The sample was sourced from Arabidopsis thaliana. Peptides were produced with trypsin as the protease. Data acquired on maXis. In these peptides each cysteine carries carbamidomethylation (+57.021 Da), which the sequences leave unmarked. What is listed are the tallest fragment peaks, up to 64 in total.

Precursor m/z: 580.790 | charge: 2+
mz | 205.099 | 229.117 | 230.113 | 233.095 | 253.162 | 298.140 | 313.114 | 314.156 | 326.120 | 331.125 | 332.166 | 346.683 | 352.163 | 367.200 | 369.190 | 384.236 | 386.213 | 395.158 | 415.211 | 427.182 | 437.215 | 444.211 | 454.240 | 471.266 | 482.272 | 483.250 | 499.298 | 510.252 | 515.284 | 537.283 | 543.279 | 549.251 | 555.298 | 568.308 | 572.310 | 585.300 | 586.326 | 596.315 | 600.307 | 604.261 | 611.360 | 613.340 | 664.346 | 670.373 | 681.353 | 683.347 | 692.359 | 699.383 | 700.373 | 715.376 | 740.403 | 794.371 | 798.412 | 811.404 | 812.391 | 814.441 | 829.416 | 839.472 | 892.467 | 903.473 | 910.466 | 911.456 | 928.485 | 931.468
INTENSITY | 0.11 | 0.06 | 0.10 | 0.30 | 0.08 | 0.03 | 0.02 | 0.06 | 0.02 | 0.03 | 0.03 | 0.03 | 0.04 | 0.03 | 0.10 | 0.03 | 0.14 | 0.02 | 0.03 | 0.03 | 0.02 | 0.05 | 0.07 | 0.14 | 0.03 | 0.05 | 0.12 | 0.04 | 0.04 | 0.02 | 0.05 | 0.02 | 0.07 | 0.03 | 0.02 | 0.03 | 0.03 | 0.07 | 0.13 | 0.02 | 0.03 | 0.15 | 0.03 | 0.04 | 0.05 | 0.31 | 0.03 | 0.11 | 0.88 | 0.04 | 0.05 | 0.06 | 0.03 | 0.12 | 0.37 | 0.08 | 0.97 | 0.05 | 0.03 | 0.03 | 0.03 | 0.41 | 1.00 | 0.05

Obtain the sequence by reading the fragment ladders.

Precursor (2+) at m/z 580.790: neutral mass 1159.565 Da.

y series read C-terminus first; origin at water plus a proton (19.018):
y2 230.113: +211.095 = maybe N + P; order not shown
y3 386.213: +156.100 = R
y4 499.298: +113.085 = L/I
y5 613.340: +114.042 = N
y6 700.373: +87.033 = S
y7 829.416: +129.043 = E
y8 928.485: +99.069 = V
Last y ion to whole peptide (MH+): 232.09 = maybe M + T; order not shown

b ladder as read from the N-terminus, with a proton (1.007) as the base:
b2 233.095: +232.088 = maybe M + T; order not shown
b3 332.166: +99.071 = V
b? 931.468: +599.302 = an unresolved gap
MH+ minus water minus the last b ion: 211.09 = maybe N + P; order not shown

These singly charged ions give only part of the sequence: [gap 232.088]VESNLR[gap 211.095]. L is written for L/I.

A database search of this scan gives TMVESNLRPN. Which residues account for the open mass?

232.088 = TM (calculated 232.088)
211.095 = PN (calculated 211.096)
Total: 1159.566 Da calculated, 1159.565 Da from the precursor.

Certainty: almost certain
Fragment annotation: a_2 at 205.10, internal VE at 229.12, y_2 at 230.11, b_2 at 233.10, internal ESN-18 at 313.11, b_3-18 at 314.16, internal ESN at 331.13, b_3 at 332.17, y_3-17 at 369.19, internal NLR at 384.24, y_3 at 386.21, y_7(2+) at 415.21, internal ESNL at 444.21, internal SNLR at 471.27, y_4-17 at 482.27, y_4 at 499.30, y_5-17 at 596.32, y_5 at 613.34, y_6-17 at 683.35, y_6 at 700.37, y_7-18 at 811.40, y_7-17 at 812.39, y_7 at 829.42, a_8 at 903.47, y_8-18 at 910.47, y_8-17 at 911.46, y_8 at 928.49, b_8 at 931.47